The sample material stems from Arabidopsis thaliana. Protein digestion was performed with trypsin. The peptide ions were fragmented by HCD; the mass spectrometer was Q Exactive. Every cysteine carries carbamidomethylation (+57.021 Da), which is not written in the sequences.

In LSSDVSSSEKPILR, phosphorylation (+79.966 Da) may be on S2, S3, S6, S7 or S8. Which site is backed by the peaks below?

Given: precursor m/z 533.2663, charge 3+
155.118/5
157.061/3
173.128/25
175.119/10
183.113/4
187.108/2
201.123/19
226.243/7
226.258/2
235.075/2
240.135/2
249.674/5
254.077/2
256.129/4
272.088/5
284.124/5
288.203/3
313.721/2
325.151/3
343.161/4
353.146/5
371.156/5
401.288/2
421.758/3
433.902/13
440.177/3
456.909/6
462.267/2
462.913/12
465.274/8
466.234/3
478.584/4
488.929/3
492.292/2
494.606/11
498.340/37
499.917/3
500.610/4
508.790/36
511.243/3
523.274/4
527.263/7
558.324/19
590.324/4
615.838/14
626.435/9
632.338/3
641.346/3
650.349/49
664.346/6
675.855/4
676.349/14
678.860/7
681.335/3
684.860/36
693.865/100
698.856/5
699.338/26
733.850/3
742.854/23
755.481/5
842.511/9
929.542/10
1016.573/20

The modification must be on S3, not on S2, to fit b2 at 201.123 and y12(2+) at 699.338. The ion evidence from y9(2+) at 508.790, y10(2+) at 558.324 and y9 at 1016.573 matches a modified S3 and not a modification on S6. Supporting ion data: y9(2+) at 508.790, y10(2+) at 558.324 and y9 at 1016.573. Fit: S3, not S7. S3 carries the modification: LSS(+79.97)DVSSSEKPILR.

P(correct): 99%
Peak identities: [(173.128, "a2"), (175.119, "y1"), (183.113, "b2-18"), (187.108, "VS internal"), (201.123, "b2"), (249.674, "y4(2+)"), (288.203, "y2"), (313.721, "y5(2+)"), (401.288, "y3"), (421.758, "y7(2+)"), (465.274, "y8(2+)"), (498.340, "y4"), (500.610, "prec-98(3+)"), (508.790, "y9(2+)"), (527.263, "prec-18(3+)"), (558.324, "y10(2+)"), (615.838, "y11(2+)"), (626.435, "y5"), (650.349, "y12-98(2+)"), (693.865, "y13-98(2+)"), (699.338, "y12(2+)"), (733.850, "y13-18(2+)"), (742.854, "y13(2+)"), (755.481, "y6"), (842.511, "y7"), (929.542, "y8"), (1016.573, "y9")]